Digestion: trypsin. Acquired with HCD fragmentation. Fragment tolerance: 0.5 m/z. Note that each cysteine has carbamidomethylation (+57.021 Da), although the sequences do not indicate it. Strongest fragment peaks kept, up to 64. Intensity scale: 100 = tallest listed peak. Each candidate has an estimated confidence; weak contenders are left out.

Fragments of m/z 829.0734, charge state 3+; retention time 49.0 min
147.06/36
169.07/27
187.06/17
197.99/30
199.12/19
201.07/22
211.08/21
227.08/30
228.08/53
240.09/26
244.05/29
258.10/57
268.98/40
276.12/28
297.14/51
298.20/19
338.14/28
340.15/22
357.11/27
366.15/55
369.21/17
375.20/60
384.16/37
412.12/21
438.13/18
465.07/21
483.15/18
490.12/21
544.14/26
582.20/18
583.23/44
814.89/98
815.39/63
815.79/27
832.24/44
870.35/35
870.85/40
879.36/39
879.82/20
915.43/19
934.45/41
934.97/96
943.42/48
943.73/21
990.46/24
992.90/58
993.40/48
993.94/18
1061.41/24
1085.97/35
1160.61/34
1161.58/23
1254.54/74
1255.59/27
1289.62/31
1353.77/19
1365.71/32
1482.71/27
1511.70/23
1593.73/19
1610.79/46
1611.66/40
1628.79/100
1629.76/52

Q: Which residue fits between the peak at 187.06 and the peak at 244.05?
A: The gap equals 56.99 and corresponds to glycine (G), which has a residue mass of 57.02.

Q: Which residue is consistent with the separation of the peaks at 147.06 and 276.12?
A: The gap is 129.06, which matches glutamate (E), residue mass 129.04.

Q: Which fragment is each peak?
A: 147.06 y1 +K | 276.12 y2 +E | 375.20 y3 +V | 490.12 y4 +D | 1160.61 y10 | 1289.62 y11 +E | 1628.79 y14 +PEL | 814.89 y14 2+ | 879.36 y15 2+ +E | 943.42 y16 2+ +Q | 992.90 y17 2+ +V | 1085.97 y19 2+ +SV | 187.06 b2 +EG | 244.05 b3 +G | 357.11 y3-H2O | 169.07 b2-H2O | 297.14 b4-H2O | 384.16 b5-H2O | 483.15 b6-H2O | 582.20 b7-H2O | 1161.58 y10 iso1 | 1629.76 y14 iso1

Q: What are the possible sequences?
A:
1. EGGASVVQEPELEGSRQELDVEK (confidence 99%)

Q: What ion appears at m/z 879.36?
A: m/z 879.36 = y15 2+; the last 15 residues (EPELEGSRQELDVEK), charge 2+.

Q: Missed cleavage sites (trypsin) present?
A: 1, on the C-terminal side of R16.

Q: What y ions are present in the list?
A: y1, y2, y3, y4, y10, y11, y14, y15, y16, y17 and y19.